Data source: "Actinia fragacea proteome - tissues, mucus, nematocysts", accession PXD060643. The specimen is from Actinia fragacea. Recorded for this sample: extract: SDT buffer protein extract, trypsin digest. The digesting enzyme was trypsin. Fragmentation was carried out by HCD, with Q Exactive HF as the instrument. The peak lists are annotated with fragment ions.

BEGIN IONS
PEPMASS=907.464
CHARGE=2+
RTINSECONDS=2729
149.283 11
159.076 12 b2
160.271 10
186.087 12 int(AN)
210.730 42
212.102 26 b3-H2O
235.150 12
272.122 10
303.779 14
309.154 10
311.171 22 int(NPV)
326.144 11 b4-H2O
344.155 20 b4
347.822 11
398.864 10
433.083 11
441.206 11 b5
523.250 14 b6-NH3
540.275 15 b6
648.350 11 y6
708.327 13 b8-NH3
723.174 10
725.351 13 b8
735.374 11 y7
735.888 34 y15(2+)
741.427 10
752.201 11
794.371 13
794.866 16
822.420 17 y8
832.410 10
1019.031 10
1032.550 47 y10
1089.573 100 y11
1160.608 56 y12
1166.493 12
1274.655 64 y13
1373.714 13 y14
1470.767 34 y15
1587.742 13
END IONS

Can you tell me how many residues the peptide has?
It contains 19 residues.

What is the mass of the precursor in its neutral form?
Result 1812.913 Da; calc: (m/z − 1.00728) × 2.

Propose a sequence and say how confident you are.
{"GTANPVNAGPISSLTESAK": "99%"}

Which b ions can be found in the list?
b2, b4, b5, b6 and b8.